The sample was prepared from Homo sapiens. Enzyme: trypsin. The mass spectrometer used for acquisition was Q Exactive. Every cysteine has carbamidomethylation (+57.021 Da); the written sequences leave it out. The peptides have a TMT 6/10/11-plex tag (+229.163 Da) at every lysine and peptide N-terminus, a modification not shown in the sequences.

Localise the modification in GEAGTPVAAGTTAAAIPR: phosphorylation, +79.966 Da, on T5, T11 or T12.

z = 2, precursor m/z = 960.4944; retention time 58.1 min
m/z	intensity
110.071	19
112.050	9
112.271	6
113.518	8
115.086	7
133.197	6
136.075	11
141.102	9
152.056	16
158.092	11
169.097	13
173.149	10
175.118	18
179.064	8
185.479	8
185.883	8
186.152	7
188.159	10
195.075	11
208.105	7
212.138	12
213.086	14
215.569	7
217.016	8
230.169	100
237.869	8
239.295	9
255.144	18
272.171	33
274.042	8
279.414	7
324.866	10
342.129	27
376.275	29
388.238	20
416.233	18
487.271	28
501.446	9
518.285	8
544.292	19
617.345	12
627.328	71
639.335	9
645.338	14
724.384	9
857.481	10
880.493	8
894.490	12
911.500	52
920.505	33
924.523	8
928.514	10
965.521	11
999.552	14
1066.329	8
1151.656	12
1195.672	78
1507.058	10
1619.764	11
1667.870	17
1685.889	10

The assignment to T5 agrees with y10 at 928.514, y11 at 999.552 and y13 at 1195.672, while the assignment to T11 does not. The ion evidence from y10 at 928.514, y11 at 999.552 and y13 at 1195.672 matches a modified T5 and not a modification on T12. With the modification at T5, the peptide reads GEAGT(+79.97)PVAAGTTAAAIPR.

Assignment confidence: 99%
Peaks accounted for:
ion	m/z
y1	175.118
y2	272.171
y9	857.481
y10	928.514
y11	999.552
y13	1195.672
b2	416.233
b3	487.271
b4	544.292
y1-NH3	158.092
y2-NH3	255.144
b5-H3PO4	627.328
b6-H3PO4	724.384
b8-H3PO4	894.490
b9-H3PO4	965.521
a2	388.238
p-H3PO4++	911.500
intact tag	230.169